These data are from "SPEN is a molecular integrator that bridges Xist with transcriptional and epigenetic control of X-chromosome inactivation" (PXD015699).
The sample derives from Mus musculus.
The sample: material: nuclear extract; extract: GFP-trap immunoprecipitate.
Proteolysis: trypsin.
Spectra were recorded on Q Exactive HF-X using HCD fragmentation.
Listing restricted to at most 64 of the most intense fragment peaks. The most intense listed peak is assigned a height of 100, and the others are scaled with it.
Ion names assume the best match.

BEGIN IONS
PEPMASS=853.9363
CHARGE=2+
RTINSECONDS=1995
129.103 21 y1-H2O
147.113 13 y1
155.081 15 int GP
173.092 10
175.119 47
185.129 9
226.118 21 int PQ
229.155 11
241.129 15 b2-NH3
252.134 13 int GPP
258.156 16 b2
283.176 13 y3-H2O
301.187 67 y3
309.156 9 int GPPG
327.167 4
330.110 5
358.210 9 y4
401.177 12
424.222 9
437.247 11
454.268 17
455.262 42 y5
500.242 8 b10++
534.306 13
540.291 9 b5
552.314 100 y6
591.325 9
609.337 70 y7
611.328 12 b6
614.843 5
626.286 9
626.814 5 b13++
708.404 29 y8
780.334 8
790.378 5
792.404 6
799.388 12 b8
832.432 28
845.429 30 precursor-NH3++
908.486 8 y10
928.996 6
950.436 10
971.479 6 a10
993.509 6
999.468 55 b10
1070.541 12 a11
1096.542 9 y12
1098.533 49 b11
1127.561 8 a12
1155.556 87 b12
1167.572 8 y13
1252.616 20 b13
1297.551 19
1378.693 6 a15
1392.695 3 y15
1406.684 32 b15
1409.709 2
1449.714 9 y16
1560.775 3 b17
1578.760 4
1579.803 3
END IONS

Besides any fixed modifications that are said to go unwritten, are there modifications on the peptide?
No, none.

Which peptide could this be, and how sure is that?
TRGPQAGMAEVGPPGPGK
Assignment confidence: 99%
Not ruled out: none

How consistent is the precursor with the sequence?
Expected m/z 853.9358; deviation +0.6 ppm.